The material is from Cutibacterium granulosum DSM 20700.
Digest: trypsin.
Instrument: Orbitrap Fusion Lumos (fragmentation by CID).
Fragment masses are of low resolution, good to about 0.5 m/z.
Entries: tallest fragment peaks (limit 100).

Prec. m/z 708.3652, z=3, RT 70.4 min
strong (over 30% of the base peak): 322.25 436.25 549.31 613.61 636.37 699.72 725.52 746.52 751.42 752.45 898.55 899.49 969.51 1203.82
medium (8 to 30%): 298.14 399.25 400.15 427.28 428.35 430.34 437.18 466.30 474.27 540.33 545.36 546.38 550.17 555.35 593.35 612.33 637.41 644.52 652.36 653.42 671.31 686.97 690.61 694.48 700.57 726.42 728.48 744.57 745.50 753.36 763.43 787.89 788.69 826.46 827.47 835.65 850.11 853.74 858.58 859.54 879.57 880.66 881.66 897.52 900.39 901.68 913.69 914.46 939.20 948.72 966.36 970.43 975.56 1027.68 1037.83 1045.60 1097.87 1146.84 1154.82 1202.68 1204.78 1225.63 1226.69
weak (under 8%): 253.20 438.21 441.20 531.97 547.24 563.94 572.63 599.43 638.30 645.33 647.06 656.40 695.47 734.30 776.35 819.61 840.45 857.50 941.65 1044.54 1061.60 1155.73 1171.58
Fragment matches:
mz,ion
298.14,b3
322.25,y2
399.25,a4
427.28,b4
436.25,y3
437.18,y3 isotope
549.31,y4
555.35,b5
612.33,b6
613.61,b12^2+ or y10^2+
636.37,y5
637.41,y5 isotope
686.97,b13^2+
699.72,y12^2+
725.52,b7
726.42,b7 isotope
734.30,y6-NH3
744.57,b14^2+
751.42,y6
752.45,y6 isotope
787.89,b15^2+
826.46,b8
827.47,b8 isotope
897.52,b9
898.55,y7
899.49,y7 isotope
901.68,b17^2+
913.69,y16^2+
969.51,y8
970.43,y8 isotope
1225.63,b12
Proposed peptides:
- ALIEQGLTAEQAFDSINFR (confidence 99%)
Mods: none
Chemical formula: C94H147N25O31
Monoisotopic mass: 2122.0695 Da
Precursor mass error: +2.0 ppm
Explained intensity: 57%
Backbone bonds with an ion: 14 of 18
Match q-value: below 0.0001